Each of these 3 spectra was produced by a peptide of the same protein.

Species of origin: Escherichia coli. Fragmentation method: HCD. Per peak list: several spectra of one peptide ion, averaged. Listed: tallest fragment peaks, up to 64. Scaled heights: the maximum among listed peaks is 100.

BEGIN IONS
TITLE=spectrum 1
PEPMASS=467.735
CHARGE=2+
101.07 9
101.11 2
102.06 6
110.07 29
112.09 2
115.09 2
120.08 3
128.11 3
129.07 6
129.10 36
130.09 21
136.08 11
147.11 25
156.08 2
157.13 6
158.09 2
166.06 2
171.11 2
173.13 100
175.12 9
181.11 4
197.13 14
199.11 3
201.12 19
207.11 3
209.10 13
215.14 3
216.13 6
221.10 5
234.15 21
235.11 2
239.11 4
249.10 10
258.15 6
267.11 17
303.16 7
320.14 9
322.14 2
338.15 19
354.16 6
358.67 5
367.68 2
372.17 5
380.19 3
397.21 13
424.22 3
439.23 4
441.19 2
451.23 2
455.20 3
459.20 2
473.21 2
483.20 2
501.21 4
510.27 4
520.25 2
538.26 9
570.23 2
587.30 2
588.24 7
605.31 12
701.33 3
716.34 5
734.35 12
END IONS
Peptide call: SLEHAYSK, probability 0.99
Fragment assignments: 101.11: K immonium, 102.06: E immonium, 110.07: H immonium, 129.10: y1-H2O, 130.09: y1-NH3, 136.08: Y immonium, 147.11: y1, 173.13: a2, 181.11: internal-HA-CO, 201.12: b2, 207.11: internal-AY-CO, 209.10: internal-HA, 216.13: y2-H2O, 234.15: y2, 235.11: internal-AY, 239.11: internal-EH-CO, 249.10: internal-EH-H2O, 267.11: internal-EH, 303.16: y5²⁺, 320.14: internal-EHA-H2O, 322.14: internal-AYS, 338.15: internal-EHA, 358.67: y6-H2O²⁺, 367.68: y6²⁺, 372.17: internal-HAY, 380.19: internal-LEH, 397.21: y3, 424.22: y7²⁺, 451.23: internal-LEHA, 459.20: internal-HAYS, 501.21: internal-EHAY, 510.27: a5, 520.25: b5-H2O, 538.26: b5, 587.30: y5-H2O, 605.31: y5, 701.33: b6, 716.34: y6-H2O, 734.35: y6

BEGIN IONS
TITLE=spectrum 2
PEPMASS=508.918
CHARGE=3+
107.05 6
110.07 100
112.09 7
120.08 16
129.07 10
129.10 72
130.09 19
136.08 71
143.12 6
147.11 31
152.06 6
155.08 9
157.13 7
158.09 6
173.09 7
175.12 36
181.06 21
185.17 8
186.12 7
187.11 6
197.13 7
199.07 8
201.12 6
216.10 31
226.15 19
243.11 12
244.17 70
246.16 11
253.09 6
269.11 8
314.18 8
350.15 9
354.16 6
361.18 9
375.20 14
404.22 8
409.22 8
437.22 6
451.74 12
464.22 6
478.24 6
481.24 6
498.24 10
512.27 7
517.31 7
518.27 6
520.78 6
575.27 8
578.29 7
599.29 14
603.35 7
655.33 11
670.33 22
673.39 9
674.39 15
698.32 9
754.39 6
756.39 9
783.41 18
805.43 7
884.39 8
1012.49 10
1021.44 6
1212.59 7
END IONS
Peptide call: SQPGN[+0.9840]GSLLATHADR, probability 0.99
Fragment assignments: 110.07: H immonium, 112.09: R-NH3 immonium, 158.09: y1-NH3, 175.12: y1, 199.07: b2-NH3, 216.10: b2, 361.18: y3, 437.22: y13³⁺, 498.24: y4, 512.27: y10-NH3²⁺, 520.78: y10²⁺, 578.29: y11²⁺, 599.29: y5, 655.33: y13²⁺, 670.33: y6, 783.41: y7, 1212.59: y12

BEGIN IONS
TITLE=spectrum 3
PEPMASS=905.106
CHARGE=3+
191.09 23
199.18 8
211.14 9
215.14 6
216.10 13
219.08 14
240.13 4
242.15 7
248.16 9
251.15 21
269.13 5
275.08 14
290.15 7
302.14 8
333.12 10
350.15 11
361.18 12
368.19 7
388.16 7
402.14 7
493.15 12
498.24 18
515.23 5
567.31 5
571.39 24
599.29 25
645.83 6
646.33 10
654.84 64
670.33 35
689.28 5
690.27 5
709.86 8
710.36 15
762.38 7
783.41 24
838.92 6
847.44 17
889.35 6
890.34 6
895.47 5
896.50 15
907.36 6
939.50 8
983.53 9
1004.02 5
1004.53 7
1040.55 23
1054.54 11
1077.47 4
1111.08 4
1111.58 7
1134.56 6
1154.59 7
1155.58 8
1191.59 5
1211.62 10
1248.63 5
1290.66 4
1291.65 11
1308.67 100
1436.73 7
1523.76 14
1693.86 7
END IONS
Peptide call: SMNC[+57.0215]LTEALGLSQPGNGSLLATHADR, probability 0.99
Fragment assignments: 191.09: a2, 215.14: internal-LT, 216.10: internal-SQ, 219.08: b2, 242.15: internal-ALG, 269.13: internal-PGN, 275.08: internal-NC[+57.0215], 290.15: y2, 302.14: internal-TEA, 333.12: b3, 361.18: y3, 388.16: internal-NC[+57.0215]L, 493.15: b4, 498.24: y4, 599.29: y5, 645.83: y13-H2O²⁺, 646.33: y13-NH3²⁺, 654.84: y13²⁺, 670.33: y6, 689.28: b6-H2O, 709.86: y14-H2O²⁺, 710.36: y14-NH3²⁺, 762.38: y15²⁺, 783.41: y7, 838.92: y17-NH3²⁺, 847.44: y17²⁺, 889.35: b8-H2O, 890.34: b8-NH3, 895.47: y18-NH3²⁺, 896.50: y8, 907.36: b8, 939.50: y19²⁺, 983.53: y9, 1004.02: y20²⁺, 1004.53: y20²⁺ M+1, 1040.55: y10, 1054.54: y21²⁺, 1077.47: b10, 1111.08: y22²⁺, 1111.58: y22²⁺ M+1, 1154.59: y11, 1155.58: y11 M+1, 1211.62: y12, 1290.66: y13-H2O, 1291.65: y13-NH3, 1308.67: y13, 1436.73: y14, 1523.76: y15, 1693.86: y17

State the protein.
Dihydroxy-acid dehydratase (ilvD, P05791).

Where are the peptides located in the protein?
SMNCLTEALGLSQPGNGSLLATHADR (203-228), SQPGNGSLLATHADR (214-228), SLEHAYSK (411-418).

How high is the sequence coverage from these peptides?
34 of 616 residues covered (6%).